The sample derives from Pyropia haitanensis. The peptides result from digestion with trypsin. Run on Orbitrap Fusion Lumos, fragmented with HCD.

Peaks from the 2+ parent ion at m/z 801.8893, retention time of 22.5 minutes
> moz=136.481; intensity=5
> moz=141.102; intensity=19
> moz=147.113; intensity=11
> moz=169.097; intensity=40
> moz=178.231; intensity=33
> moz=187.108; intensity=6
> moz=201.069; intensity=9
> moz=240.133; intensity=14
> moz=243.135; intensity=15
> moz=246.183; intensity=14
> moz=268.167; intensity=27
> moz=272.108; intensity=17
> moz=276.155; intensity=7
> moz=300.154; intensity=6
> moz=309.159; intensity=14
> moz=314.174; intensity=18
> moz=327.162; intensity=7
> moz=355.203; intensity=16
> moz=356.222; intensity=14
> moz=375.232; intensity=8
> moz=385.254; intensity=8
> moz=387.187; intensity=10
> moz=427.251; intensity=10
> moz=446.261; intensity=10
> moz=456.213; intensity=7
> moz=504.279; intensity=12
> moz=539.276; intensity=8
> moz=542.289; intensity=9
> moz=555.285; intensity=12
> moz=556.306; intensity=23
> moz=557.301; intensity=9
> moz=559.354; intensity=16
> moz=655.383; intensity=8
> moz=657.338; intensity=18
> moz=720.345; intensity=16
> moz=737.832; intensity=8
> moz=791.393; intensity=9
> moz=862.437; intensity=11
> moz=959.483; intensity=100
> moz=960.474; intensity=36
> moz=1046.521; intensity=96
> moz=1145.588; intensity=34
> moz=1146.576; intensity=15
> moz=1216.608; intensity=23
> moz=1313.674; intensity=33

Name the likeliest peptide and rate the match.
* MSAPAVSPAASEVEEK (near certain)

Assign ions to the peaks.
147.113 [y1] | 276.155 [y2] | 504.279 [y4] | 720.345 [y6] | 791.393 [y7] | 862.437 [y8] | 959.483 [y9] | 1046.521 [y10] | 1145.588 [y11] | 1216.608 [y12] | 1313.674 [y13] | 657.338 [y13++] | 387.187 [y3-H2O] | 201.069 [b2-H2O] | 272.108 [b3-H2O] | 539.276 [b6-H2O] | 141.102 [int(AP-CO)] | 169.097 [int(AP)] | 187.108 [int(VS)] | 268.167 [int(PAV)] | 355.203 [int(PAVS)] | 456.213 [int(PAASE)] | 555.285 [int(PAASEV)]

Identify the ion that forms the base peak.
Identity of m/z 959.483: y9 - the last 9 residues (PAASEVEEK), charge 1+.

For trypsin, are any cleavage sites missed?
None.

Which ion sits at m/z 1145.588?
m/z 1145.588 is due to y11, that is, the last 11 residues (VSPAASEVEEK), charge 1+.

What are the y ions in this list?
y1, y2, y4, y6, y7, y8, y9, y10, y11, y12 and y13.